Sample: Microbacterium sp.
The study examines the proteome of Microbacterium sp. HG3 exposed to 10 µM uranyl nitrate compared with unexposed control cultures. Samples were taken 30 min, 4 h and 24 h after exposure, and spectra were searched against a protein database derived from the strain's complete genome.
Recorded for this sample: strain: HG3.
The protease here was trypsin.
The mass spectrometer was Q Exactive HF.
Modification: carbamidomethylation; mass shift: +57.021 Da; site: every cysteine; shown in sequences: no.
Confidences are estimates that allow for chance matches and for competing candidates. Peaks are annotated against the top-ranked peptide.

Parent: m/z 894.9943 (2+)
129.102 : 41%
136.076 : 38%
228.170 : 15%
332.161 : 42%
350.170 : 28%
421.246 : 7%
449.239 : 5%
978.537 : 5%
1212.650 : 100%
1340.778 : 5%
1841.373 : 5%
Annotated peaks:
immonium Y: 136.076
VK internal: 228.170
b(3)-H2O: 332.161
b(3): 350.170
a(4): 421.246
b(4): 449.239
y(9): 978.537
y(11): 1212.650
Leading candidate: VSYVKPHGALYNTIAR
How sure: fairly confident, 90%
PTMs: none; Chemical formula: C82H129N23O22; Precursor error: +3.2 ppm; Matched intensity: 83%